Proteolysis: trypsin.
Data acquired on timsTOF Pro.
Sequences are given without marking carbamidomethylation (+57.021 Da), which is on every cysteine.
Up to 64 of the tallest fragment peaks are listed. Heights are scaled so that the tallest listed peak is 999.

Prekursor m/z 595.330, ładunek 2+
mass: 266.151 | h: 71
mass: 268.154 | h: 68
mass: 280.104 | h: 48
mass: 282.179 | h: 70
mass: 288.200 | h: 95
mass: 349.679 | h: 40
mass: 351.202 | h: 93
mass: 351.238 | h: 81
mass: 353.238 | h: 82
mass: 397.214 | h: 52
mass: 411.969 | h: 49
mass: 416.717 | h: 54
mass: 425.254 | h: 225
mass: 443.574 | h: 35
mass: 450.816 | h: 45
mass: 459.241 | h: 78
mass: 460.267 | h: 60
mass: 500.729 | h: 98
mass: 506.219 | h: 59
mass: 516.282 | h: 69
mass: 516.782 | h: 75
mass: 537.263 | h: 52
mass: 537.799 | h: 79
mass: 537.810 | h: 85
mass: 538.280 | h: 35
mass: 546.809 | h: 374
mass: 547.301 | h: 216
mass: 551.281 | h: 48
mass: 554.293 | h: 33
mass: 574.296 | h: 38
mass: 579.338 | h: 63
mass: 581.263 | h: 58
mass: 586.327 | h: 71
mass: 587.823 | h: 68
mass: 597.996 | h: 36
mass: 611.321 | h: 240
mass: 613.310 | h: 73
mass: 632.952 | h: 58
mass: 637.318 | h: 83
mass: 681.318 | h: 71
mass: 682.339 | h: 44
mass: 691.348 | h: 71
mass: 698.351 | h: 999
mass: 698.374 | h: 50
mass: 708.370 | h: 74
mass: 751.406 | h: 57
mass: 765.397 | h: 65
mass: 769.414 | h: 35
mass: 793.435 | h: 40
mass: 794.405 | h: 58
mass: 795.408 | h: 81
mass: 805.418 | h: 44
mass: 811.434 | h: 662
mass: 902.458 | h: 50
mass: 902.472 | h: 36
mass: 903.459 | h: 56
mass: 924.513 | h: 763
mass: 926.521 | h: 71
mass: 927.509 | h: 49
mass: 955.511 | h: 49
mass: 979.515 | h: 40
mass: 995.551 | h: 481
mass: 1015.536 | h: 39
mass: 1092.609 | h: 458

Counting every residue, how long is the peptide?
It has 11 residues.

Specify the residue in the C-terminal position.
Arginine (R).

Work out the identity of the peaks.
b3 at 266.15 | internal PAL at 282.18 | y2 at 288.20 | y6²⁺ at 349.68 | y7-H2O²⁺ at 397.21 | y3 at 425.25 | y4-NH3 at 537.26 | y10-H2O²⁺ at 537.81 | y10²⁺ at 546.81 | y4 at 554.29 | b6 at 579.34 | parent-H2O²⁺ at 586.33 | y5 at 611.32 | y6-NH3 at 681.32 | y6 at 698.35 | b8 at 765.40 | y7-H2O at 793.44 | y7-NH3 at 794.41 | y7 at 811.43 | b9 at 902.47 | y8 at 924.51 | y9 at 995.55 | b10 at 1015.54 | y10 at 1092.61

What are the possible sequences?
PPALISGEHLR
Confidence in the match: 99%

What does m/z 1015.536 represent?
That peak, m/z 1015.536, is b10: the first 10 residues (PPALISGEHL), charge 1+.

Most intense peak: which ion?
The identity of the m/z 698.351 peak is y6: the last 6 residues (SGEHLR), charge 1+.

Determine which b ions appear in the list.
b3, b6, b8, b9 and b10.